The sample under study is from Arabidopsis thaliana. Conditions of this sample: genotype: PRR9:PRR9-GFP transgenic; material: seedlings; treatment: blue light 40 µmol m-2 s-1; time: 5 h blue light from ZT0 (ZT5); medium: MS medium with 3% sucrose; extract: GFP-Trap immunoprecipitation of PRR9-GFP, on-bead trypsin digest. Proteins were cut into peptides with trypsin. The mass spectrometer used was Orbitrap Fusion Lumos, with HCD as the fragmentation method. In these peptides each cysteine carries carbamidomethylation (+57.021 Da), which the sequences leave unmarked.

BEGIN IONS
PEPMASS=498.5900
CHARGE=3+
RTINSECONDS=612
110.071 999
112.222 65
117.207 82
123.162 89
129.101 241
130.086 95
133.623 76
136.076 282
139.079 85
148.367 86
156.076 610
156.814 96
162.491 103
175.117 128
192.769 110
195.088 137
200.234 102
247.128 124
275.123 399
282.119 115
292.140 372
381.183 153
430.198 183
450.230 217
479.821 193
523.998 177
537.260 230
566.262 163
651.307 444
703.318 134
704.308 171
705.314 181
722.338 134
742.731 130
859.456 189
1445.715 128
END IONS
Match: KPTGVSTTANSSTSR
Match confidence: probable, 90%
Modified residues: none; Elemental formula: C59H104N20O25; Intensity explained: 18%; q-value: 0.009
Fragment matches:
- y1, 175.117
- y4, 450.230
- y5, 537.260
- y6, 651.307
- y7, 722.338
- y7-NH3, 705.314